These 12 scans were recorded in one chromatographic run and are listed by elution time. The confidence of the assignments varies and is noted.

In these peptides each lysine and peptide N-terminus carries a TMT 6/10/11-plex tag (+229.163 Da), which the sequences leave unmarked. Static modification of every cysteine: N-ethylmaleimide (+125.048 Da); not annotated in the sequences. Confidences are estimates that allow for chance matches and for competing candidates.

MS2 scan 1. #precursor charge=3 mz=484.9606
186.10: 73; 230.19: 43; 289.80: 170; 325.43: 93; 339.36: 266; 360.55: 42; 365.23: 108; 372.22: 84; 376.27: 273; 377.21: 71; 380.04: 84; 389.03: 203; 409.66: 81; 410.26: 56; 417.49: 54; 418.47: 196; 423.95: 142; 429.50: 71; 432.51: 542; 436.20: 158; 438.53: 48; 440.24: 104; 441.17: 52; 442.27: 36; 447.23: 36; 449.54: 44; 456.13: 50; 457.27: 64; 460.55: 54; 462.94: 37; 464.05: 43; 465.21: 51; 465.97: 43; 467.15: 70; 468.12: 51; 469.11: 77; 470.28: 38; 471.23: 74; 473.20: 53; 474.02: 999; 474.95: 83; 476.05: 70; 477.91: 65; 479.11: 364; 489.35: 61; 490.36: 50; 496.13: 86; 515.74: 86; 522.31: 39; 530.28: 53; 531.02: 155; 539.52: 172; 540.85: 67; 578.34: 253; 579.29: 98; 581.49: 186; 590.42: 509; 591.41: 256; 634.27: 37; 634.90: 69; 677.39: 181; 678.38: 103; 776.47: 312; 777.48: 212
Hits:
1) NAYVWTLK - leaning, 80%
Neutral mass: 1451.860 Da
Fragment annotation: b4^2 at 339.36; y1 at 376.27; y1 iso1 at 377.21; y4^2 at 389.03; b5^2 at 432.51; b6-18^2 at 474.02; precursor-18^3 at 479.11; y2 at 489.35; b7^2 at 539.52; b3 at 578.34; b3 iso1 at 579.29; y3 at 590.42; y3 iso1 at 591.41; b4 at 677.39; b4 iso1 at 678.38; y4 at 776.47

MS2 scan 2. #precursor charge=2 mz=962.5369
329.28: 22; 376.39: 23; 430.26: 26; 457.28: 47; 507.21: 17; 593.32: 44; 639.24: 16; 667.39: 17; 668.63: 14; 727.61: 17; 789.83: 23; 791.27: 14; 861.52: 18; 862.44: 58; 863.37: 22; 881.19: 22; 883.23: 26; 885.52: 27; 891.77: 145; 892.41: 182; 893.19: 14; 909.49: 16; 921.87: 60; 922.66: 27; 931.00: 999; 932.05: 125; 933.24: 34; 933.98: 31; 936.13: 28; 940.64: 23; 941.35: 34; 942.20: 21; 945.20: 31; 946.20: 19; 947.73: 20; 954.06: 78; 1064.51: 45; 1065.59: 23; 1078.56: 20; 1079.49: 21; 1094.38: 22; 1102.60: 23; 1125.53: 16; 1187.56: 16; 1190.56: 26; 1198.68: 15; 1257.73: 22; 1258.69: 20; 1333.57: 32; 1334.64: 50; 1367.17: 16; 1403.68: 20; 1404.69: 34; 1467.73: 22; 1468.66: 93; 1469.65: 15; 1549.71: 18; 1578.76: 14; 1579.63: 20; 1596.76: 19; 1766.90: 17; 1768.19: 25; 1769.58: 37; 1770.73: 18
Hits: unknown
Neutral mass: 1923.059 Da

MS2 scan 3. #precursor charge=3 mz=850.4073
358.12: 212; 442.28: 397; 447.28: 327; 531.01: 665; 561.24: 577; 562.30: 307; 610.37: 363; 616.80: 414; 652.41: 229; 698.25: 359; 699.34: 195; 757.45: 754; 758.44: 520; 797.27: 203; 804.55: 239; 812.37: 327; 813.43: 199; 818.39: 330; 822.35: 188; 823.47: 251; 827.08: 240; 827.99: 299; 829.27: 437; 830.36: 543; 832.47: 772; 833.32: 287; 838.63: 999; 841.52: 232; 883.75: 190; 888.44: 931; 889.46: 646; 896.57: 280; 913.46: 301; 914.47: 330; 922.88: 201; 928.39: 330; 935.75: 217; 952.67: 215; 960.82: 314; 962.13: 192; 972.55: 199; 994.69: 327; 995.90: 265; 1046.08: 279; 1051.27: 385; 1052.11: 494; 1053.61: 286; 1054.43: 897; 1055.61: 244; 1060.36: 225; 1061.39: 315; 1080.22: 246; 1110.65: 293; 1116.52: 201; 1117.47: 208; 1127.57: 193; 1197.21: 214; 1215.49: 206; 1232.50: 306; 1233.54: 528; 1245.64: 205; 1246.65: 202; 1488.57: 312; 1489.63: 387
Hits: none found
Neutral mass: 2548.200 Da

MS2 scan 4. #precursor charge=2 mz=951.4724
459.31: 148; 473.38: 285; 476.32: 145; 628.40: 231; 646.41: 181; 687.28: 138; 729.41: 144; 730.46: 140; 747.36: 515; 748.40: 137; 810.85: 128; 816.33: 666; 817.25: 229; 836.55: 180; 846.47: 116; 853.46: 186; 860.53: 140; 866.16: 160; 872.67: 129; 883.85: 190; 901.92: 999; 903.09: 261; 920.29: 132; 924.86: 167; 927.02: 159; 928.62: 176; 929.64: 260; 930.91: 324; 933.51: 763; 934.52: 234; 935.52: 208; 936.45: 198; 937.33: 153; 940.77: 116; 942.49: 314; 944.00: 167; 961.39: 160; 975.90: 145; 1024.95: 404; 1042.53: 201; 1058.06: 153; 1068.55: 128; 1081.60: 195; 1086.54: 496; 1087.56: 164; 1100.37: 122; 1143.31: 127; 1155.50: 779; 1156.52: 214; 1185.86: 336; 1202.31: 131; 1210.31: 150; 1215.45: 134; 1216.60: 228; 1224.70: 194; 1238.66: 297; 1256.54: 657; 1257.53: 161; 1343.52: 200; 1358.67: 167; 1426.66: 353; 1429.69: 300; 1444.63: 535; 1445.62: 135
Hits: no peptide assigned
Neutral mass: 1900.930 Da

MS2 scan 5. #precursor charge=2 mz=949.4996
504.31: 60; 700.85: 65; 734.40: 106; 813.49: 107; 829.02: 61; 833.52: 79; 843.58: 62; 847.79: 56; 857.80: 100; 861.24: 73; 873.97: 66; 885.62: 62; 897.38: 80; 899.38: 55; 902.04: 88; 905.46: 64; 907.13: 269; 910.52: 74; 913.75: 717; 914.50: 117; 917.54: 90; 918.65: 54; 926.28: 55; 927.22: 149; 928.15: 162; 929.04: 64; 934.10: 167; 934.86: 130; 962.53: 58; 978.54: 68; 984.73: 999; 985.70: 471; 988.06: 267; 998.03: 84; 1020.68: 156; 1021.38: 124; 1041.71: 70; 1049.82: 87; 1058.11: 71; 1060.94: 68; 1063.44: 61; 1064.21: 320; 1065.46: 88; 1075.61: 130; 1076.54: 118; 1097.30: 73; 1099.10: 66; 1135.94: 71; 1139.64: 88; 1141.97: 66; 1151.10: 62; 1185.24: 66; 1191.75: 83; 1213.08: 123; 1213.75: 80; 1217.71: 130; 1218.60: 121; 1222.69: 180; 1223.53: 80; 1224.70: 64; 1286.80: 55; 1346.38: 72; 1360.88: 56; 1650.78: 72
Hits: no reliable match
Neutral mass: 1896.985 Da

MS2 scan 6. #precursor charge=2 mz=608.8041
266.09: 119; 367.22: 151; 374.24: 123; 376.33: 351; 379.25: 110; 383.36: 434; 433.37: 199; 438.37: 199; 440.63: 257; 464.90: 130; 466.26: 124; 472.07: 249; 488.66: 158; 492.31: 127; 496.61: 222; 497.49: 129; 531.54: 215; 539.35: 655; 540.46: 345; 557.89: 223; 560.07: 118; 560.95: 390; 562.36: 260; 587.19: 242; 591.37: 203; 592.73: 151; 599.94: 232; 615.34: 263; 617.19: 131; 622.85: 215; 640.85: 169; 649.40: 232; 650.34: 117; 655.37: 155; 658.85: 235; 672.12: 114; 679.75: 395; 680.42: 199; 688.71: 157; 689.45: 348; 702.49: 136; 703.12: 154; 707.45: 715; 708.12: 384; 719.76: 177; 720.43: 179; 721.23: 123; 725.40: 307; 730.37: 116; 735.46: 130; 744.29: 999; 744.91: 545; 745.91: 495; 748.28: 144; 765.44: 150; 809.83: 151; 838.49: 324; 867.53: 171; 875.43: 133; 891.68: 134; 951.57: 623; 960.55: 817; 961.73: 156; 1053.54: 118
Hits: unidentified
Neutral mass: 1215.594 Da

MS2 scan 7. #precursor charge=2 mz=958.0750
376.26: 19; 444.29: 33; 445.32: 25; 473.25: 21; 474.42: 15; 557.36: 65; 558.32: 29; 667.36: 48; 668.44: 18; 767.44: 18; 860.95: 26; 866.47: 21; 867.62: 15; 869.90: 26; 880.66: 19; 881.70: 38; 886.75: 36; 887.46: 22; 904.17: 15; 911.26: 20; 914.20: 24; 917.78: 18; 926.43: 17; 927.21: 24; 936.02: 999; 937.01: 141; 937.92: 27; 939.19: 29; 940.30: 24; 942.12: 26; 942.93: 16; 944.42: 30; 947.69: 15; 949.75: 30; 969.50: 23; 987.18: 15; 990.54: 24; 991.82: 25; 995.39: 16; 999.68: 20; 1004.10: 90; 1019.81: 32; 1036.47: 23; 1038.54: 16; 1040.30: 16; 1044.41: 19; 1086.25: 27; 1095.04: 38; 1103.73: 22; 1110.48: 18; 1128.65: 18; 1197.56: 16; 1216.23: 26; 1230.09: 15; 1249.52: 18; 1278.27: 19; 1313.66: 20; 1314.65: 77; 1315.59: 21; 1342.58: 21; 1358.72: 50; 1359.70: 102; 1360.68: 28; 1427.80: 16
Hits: no reliable match
Neutral mass: 1914.135 Da

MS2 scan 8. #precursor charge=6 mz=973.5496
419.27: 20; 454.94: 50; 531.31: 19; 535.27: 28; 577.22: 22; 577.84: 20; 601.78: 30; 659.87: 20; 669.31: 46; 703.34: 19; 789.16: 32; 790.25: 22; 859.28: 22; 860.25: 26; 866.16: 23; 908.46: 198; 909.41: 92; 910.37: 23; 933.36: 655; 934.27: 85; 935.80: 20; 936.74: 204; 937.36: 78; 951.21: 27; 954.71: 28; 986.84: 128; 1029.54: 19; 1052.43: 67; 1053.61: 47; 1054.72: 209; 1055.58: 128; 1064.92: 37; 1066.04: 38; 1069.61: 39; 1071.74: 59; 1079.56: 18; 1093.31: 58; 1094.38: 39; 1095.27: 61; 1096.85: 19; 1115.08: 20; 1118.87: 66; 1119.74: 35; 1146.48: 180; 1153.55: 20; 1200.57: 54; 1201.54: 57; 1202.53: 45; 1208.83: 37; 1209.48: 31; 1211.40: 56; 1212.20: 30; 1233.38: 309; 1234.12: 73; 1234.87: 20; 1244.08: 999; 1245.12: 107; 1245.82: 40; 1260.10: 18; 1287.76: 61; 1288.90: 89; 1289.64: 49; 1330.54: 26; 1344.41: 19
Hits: unknown
Neutral mass: 5835.254 Da

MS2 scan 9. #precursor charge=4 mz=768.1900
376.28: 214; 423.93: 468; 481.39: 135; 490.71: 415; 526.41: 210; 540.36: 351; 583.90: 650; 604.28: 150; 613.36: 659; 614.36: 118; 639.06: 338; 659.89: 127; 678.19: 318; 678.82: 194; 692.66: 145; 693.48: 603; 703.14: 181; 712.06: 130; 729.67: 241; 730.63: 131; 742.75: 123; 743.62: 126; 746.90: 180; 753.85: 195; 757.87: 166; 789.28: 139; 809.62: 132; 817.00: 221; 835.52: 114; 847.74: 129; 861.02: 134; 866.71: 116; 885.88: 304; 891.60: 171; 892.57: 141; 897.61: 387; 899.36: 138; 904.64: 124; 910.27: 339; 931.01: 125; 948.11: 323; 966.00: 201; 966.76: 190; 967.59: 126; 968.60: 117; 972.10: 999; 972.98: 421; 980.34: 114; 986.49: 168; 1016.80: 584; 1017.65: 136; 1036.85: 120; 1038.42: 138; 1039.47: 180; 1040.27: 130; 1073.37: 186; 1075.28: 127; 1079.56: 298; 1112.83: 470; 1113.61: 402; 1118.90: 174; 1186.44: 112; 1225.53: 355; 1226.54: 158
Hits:
1) IFNVMGFPADKDWEDIKK - fairly confident, 95%
Elemental formula: C132[13C]16H229N27[15N]4O36S; Monoisotopic mass: 3068.7180 Da; Intensity explained: 26%; Neutral mass: 3068.731 Da
Fragment annotation: y1 at 376.28; y3^2 at 423.93; y4^2 at 481.39; b3 at 604.28; y6^2 at 639.06; y11^3 at 678.19; y16^3 at 861.02; b6 at 891.60; b12^2 at 897.61; y17^3 at 910.27; y11^2 at 1016.80; b7 at 1038.42; b15^2 at 1112.83; y13^2 at 1118.90

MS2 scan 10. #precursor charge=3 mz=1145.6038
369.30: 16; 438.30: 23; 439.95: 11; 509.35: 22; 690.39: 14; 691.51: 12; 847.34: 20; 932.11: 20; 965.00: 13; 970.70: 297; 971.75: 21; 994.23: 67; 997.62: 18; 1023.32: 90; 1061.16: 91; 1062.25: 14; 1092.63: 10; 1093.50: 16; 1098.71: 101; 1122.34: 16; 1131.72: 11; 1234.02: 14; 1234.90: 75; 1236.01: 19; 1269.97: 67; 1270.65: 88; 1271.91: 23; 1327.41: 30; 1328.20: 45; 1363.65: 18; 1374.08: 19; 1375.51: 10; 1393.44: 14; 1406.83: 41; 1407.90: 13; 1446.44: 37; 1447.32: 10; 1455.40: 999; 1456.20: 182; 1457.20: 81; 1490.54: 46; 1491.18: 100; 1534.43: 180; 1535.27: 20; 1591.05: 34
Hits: not identified
Neutral mass: 3433.790 Da

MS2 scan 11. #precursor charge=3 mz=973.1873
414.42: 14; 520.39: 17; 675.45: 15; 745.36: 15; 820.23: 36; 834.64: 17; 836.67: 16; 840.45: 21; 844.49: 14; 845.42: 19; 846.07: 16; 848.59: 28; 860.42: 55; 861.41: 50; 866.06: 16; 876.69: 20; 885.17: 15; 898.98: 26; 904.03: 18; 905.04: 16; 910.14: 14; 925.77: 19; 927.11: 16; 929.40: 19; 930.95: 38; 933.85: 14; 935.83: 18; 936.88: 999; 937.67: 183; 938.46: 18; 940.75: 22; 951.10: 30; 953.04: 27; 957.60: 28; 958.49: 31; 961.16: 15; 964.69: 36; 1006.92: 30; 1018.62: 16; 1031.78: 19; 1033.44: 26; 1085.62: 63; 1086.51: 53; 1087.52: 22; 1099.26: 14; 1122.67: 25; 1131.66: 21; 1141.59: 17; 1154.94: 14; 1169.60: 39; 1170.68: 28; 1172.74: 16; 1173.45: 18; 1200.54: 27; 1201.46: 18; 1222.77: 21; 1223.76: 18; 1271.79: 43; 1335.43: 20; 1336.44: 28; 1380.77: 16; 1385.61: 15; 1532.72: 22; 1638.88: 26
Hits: no peptide assigned
Neutral mass: 2916.540 Da

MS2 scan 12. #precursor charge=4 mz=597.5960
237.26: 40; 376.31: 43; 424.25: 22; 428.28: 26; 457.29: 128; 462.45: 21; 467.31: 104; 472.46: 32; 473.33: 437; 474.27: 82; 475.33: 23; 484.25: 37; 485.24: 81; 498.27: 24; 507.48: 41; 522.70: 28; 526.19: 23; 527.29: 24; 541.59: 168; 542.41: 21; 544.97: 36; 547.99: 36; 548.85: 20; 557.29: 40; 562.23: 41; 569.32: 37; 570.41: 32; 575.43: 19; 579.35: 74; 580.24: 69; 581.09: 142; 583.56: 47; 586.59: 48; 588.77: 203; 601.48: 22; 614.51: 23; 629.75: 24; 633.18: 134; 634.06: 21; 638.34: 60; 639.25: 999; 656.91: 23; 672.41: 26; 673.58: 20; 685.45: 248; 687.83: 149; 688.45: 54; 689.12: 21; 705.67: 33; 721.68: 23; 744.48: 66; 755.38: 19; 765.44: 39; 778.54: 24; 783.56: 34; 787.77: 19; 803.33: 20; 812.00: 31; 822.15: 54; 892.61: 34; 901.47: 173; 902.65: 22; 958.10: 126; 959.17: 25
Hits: no reliable match
Neutral mass: 2386.355 Da

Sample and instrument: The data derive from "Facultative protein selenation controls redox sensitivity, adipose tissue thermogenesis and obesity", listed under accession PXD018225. The sample under study is from Mus musculus. The protease here was trypsin. Acquisition details: instrument LTQ Orbitrap Velos, fragmentation CID. Low-resolution MS/MS; allow 0.5 m/z on fragment masses.